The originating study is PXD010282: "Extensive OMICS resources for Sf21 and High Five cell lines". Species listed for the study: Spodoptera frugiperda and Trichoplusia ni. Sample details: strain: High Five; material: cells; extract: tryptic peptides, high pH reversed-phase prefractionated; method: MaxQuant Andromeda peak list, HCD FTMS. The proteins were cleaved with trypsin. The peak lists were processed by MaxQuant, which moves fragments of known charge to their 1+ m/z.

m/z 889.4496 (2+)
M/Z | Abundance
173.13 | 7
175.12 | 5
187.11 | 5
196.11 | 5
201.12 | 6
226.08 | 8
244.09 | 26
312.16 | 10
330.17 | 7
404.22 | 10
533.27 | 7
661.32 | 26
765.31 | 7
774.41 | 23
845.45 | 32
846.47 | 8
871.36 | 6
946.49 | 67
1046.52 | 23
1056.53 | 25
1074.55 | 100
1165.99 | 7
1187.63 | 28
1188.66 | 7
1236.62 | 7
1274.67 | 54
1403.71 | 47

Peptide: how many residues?
Its length is 16 residues.

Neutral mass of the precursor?
1776.885 Da, i.e. (m/z − 1.00728) × 2.

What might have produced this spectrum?
SSSLESLQTAIQETQR
Posterior probability: 99%

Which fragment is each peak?
173.13 [internal SL-CO], 175.12 [y1], 201.12 [internal SL], 244.09 [b3-H2O], 312.16 [internal SLE-H2O], 330.17 [internal SLE], 404.22 [y3], 533.27 [y4], 661.32 [y5], 774.41 [y6], 845.45 [y7], 946.49 [y8], 1056.53 [y9-H2O], 1074.55 [y9], 1187.63 [y10], 1274.67 [y11], 1403.71 [y12]

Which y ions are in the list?
y1, y3, y4, y5, y6, y7, y8, y9, y10, y11 and y12.